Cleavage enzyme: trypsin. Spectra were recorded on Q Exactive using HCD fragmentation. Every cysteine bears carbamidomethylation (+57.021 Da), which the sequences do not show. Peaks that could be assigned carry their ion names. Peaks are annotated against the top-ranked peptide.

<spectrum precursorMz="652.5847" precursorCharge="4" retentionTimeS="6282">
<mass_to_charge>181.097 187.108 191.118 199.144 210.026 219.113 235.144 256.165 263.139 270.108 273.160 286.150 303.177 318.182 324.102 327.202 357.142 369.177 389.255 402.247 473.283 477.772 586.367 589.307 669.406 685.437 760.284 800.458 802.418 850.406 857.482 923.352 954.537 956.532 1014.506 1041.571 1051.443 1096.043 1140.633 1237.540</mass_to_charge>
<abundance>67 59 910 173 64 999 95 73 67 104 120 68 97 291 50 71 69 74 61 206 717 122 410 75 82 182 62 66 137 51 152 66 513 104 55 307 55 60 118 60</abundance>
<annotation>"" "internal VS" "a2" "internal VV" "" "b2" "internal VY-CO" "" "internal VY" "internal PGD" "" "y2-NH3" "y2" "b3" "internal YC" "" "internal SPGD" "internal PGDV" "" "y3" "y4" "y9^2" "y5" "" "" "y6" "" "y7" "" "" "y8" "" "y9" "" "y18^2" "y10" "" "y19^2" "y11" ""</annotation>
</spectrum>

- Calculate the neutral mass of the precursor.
  2606.310 Da = 4 × (m/z − 1.00728).

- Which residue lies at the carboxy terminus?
  The residue is arginine (R).

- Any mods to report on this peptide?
  None.

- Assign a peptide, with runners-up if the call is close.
  FAVVYCGNHQYKVSPGDVIAVQR (prob. 0.99)

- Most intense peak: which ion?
  m/z 219.113 is assigned as b2, that is, the first 2 residues (FA), charge 1+.

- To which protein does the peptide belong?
  Large ribosomal subunit protein bL21m (LtaPh_1407700, A0A640KH80, Leishmania tarentolae), residues 22 to 44.

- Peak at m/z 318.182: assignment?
  Assignment for m/z 318.182: b3, i.e. the first 3 residues (FAV), charge 1+.

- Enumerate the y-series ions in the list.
  y2, y3, y4, y5, y6, y7, y8, y9, y10, y11, y18 and y19.